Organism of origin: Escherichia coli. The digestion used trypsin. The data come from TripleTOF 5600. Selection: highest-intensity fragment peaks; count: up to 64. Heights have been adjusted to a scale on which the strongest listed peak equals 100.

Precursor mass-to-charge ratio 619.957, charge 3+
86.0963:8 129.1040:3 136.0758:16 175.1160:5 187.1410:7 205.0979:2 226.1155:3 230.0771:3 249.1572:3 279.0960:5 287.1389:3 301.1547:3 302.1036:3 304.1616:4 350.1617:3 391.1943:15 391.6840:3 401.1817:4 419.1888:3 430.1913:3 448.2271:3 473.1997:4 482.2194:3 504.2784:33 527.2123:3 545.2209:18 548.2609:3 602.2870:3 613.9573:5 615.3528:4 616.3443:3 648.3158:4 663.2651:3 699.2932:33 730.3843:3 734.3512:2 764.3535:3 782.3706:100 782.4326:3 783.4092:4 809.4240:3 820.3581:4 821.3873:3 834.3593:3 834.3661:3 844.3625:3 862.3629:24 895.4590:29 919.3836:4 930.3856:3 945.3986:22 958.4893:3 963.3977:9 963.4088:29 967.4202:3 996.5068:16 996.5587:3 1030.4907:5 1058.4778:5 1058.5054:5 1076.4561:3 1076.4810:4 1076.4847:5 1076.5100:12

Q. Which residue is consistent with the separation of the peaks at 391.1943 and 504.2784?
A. A gap of 113.0841 fits leucine or isoleucine (L/I), residue mass 113.0841.

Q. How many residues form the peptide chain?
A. Length: 16 residues.

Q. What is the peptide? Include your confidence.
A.
1) KDGEDPGYTLYDLSER (prob. 99%)

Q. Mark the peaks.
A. 175.1160 (y1), 304.1616 (y2), 391.1943 (y3), 504.2784 (y4), 782.3706 (y6), 391.6840 (y6^2+), 895.4590 (y7), 448.2271 (y7^2+), 996.5068 (y8), 301.1547 (b3), 430.1913 (b4), 545.2209 (b5), 699.2932 (b7), 862.3629 (b8), 963.4088 (b9), 1076.4847 (b10), 287.1389 (y2-17), 602.2870 (y5-17), 764.3535 (y6-18), 648.3158 (y11-18^2+), 226.1155 (b2-18), 527.2123 (b5-18), 844.3625 (b8-18), 945.3986 (b9-18), 473.1997 (b9-18^2+), 1058.4778 (b10-18), 834.3661 (a8), 613.9573 (parent-18^3+), 279.0960 (internal-YD), 86.0963 (immonium L/I), 136.0758 (immonium Y)

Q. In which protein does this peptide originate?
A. Glutamate decarboxylase beta (gadB, P69911), residues 383 to 398.

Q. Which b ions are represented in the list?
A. b3, b4, b5, b7, b8, b9 and b10.